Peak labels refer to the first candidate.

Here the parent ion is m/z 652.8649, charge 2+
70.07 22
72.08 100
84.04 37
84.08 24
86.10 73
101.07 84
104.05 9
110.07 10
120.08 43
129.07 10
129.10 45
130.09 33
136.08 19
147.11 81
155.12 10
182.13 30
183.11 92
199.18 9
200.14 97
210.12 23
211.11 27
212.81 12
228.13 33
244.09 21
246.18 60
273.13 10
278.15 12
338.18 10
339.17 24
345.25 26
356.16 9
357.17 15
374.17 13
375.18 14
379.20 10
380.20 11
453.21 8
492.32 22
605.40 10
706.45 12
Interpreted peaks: 72.08 imm. V | 200.14 a2 | 101.07 a1 | 147.11 y1 | 86.10 imm. L/I | 246.18 y2 | 129.10 y1-H2O | 120.08 imm. F | 84.04 imm. Q-NH3 | 228.13 b2 | 130.09 y1-NH3 | 211.11 b2-NH3 | 345.25 y3 | 339.17 b3-NH3 | 84.08 imm. K-NH3 | 210.12 b2-H2O | 492.32 y4 | 244.09 internal-QD | 706.45 y6 | 605.40 y5 | 338.18 b3-H2O | 453.21 b4-H2O
Call: QVQDQTLFVVK 0.99
Modified residues: none
Formula: C59H97N15O18
Bonds covered: 7 of 10
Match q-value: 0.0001
Order taken from the database: Q1-V2, Q3-Q5

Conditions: The material is from Fructobacillus tropaeoli. Proteolysis: trypsin. Setup: Q Exactive HF, HCD.